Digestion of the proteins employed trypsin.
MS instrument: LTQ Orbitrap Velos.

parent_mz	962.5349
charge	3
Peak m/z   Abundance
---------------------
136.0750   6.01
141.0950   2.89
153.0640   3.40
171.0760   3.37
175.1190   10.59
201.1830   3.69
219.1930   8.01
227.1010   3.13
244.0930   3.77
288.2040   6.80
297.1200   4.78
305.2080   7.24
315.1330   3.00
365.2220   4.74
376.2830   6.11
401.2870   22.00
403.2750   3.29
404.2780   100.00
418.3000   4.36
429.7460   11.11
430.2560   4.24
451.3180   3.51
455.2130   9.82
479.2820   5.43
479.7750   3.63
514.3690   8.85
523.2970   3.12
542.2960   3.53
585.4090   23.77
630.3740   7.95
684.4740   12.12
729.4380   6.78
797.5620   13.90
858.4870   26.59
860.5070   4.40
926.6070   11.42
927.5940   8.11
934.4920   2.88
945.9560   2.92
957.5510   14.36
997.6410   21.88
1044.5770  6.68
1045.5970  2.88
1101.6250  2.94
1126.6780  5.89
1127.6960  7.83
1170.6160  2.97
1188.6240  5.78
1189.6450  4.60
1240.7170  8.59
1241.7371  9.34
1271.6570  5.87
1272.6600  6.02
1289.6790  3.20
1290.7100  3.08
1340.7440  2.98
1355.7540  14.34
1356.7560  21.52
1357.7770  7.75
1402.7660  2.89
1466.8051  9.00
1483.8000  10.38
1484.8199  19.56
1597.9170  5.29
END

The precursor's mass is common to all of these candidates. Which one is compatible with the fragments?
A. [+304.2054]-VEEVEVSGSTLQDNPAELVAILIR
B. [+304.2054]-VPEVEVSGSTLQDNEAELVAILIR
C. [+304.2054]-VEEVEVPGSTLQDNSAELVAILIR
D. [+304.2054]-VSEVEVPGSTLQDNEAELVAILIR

[+304.2054]-VPEVEVSGSTLQDNEAELVAILIR, option B.

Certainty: high
Fragment annotation:
175.1190  y1
288.2040  y2
401.2870  y3
514.3690  y4
585.4090  y5
684.4740  y6
797.5620  y7
926.6070  y8
997.6410  y9
1126.6780  y10
1240.7170  y11
1355.7540  y12
1483.8000  y13
404.2780  b1
630.3740  b3
729.4380  b4
858.4870  b5
957.5510  b6
1044.5770  b7
1101.6250  b8
1188.6240  b9
1289.6790  b10
1402.7660  b11
1466.8051  y13-NH3
1170.6160  b9-H2O
1271.6570  b10-H2O
376.2830  a1
227.1010  internal PE
244.0930  internal QD
455.2130  internal PEVE
1272.6600  b10-H2O isotope
1356.7560  y12 isotope